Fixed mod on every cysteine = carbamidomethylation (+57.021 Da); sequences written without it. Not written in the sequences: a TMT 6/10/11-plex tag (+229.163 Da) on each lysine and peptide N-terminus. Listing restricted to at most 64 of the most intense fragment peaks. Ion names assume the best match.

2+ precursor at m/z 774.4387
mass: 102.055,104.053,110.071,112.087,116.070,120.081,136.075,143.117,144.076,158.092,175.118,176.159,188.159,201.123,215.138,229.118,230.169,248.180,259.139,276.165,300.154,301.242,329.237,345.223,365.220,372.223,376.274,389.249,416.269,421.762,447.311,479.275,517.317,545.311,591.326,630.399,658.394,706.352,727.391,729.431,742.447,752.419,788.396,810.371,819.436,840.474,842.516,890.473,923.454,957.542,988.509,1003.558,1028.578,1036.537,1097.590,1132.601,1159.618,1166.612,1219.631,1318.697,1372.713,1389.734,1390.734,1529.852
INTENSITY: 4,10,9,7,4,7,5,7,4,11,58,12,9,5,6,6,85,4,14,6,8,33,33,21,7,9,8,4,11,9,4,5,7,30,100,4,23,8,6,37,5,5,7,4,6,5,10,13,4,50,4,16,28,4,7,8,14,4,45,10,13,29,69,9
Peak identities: 175.12 -> y1 +R, 276.17 -> y2 +T, 389.25 -> y3 +L, 591.33 -> y5 +AM, 706.35 -> y6 +D, 819.44 -> y7 +L, 890.47 -> y8 +A, 1003.56 -> y9 +L, 1132.60 -> y10 +E, 1219.63 -> y11 +S, 329.24 -> b1 +V, 416.27 -> b2 +S, 545.31 -> b3 +E, 658.39 -> b4 +L, 729.43 -> b5 +A, 842.52 -> b6 +L, 957.54 -> b7 +D, 1028.58 -> b8 +A, 1159.62 -> b9 +M, 158.09 -> y1-NH3, 259.14 -> y2-NH3, 372.22 -> y3-NH3, 301.24 -> a1, 517.32 -> a3, 630.40 -> a4, 201.12 -> int. LD-CO, 215.14 -> int. LT, 229.12 -> int. LD, 300.15 -> int. ALD, 102.06 -> imm. E, 104.05 -> imm. M, 112.09 -> imm. R-NH3, 230.17 -> whole tag
ID: VSELALDAMLTR
Assignment confidence: confident, 99%
Could also be: none in contention
Modifications: only the fixed ones
Calculated monoisotopic mass: 1546.8592 Da
Taxon: Nematostella vectensis
Measured neutral mass: 1546.863 Da
Residues the ladder does not order: none

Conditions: Species of origin: Nematostella vectensis. Conditions of this sample: material: decellularized mesoglea (extracellular matrix). Digestion: trypsin. Recorded on Q Exactive.